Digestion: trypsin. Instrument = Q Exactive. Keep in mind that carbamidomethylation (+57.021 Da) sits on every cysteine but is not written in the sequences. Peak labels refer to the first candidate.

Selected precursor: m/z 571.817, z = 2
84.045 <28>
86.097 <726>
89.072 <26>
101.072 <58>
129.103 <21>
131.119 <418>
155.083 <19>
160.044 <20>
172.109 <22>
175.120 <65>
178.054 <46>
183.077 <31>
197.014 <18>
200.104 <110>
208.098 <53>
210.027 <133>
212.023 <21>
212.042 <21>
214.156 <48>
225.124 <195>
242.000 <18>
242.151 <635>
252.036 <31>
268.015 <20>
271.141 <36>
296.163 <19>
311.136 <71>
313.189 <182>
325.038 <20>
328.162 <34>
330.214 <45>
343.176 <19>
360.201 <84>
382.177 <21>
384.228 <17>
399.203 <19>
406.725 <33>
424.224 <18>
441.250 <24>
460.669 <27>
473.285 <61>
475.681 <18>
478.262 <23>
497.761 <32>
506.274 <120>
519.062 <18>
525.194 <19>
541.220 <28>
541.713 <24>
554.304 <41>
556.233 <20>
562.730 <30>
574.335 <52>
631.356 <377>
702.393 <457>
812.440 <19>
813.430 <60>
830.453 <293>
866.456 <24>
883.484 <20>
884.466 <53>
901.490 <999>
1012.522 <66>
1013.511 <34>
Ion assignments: 175.120 is y1 | 360.201 is y3 | 473.285 is y4 | 574.335 is y5 | 631.356 is y6 | 702.393 is y7 | 830.453 is y8 | 901.490 is y9 | 242.151 is b2 | 313.189 is b3 | 441.250 is b4 | 343.176 is y3-NH3 | 812.440 is y8-H2O | 813.430 is y8-NH3 | 406.725 is y8-H2O^2+ | 883.484 is y9-H2O | 884.466 is y9-NH3 | 1012.522 is y10-NH3 | 506.274 is y10-H2O^2+ | 225.124 is b2-NH3 | 296.163 is b3-NH3 | 424.224 is b4-NH3 | 214.156 is a2 | 172.109 is QA-CO internal | 200.104 is QA internal | 271.141 is AQA internal | 328.162 is QAQ internal | 399.203 is QAQA internal | 84.045 is imm(Q-NH3) | 86.097 is imm(L/I) | 101.072 is imm(Q)
ID: LQAQAGTLGQR
Confidence: 75%
Could also be: IQAQAGTLGQR (prob. 20%)